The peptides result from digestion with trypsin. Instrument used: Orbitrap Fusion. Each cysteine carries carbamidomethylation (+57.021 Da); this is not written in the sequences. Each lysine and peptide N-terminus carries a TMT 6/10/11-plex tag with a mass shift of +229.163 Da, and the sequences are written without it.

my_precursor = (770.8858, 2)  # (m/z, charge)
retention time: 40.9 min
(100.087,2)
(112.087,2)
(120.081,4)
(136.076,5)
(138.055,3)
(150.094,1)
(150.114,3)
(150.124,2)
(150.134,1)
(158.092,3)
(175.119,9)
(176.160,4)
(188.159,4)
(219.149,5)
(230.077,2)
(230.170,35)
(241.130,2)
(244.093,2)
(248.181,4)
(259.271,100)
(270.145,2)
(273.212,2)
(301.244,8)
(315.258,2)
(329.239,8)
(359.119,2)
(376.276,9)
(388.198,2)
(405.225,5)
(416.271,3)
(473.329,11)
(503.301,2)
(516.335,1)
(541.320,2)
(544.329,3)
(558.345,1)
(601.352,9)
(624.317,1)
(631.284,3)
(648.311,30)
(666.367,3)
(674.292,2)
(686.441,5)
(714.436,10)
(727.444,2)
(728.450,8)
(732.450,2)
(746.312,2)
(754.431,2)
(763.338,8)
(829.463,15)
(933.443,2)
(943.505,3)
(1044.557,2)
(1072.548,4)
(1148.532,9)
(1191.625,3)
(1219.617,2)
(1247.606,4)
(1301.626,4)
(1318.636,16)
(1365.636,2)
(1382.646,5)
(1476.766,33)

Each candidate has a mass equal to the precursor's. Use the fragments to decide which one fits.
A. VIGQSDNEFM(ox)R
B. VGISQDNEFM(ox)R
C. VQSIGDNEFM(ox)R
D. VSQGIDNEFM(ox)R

Answer: D (VSQGIDNEFM(ox)R).

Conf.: 99%
Ion assignments: [(175.12, "y1"), (329.24, "b1"), (416.27, "b2"), (544.33, "b3"), (601.35, "b4"), (714.44, "b5"), (829.46, "b6"), (943.51, "b7"), (1072.55, "b8"), (1219.62, "b9"), (158.09, "y1-NH3"), (405.23, "y3-CH4SO"), (648.31, "y5-CH4SO"), (763.34, "y6-CH4SO"), (933.44, "y8-CH4SO"), (1148.53, "y10-CH4SO"), (301.24, "a1"), (516.34, "a3"), (686.44, "a5"), (1044.56, "a8"), (1191.63, "a9"), (112.09, "immonium R-NH3"), (120.08, "immonium F"), (230.17, "whole tag")]